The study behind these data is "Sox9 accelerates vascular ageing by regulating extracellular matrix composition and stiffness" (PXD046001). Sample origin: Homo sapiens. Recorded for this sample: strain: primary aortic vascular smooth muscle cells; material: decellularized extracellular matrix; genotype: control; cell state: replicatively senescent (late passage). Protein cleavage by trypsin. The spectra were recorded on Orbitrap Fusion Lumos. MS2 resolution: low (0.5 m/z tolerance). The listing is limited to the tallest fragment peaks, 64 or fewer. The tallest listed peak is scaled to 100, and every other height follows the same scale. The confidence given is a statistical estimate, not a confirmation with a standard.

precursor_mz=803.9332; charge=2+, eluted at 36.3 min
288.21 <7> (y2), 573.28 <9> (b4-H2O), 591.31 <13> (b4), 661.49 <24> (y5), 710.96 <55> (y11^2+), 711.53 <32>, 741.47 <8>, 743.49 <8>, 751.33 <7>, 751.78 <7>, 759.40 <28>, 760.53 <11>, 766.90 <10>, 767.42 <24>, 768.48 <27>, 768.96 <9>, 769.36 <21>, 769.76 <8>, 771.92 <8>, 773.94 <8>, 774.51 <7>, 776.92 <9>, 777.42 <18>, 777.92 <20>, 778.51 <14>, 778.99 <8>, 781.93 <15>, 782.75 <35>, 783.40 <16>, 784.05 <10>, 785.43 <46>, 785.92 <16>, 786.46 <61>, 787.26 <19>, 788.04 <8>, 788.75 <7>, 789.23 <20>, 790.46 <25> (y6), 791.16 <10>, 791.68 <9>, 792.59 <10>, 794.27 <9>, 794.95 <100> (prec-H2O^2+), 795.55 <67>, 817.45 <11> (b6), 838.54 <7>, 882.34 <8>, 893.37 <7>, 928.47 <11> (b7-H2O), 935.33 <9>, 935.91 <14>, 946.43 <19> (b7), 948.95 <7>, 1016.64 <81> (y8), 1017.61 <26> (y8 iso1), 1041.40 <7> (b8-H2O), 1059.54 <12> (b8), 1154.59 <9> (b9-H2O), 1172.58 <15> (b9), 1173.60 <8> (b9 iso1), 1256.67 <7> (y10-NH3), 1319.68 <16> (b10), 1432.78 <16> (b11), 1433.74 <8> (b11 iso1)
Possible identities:
* E[+57.0215]FTRPEEIIFLR, probability 50%
* [+57.0215]-EFTRPEEIIFLR, probability 35%
Positional isomers that this scan does not fully resolve.
Protein match: Fibulin-1 (FBLN1, P23142) | Position in protein: 608-619 | Organism: Homo sapiens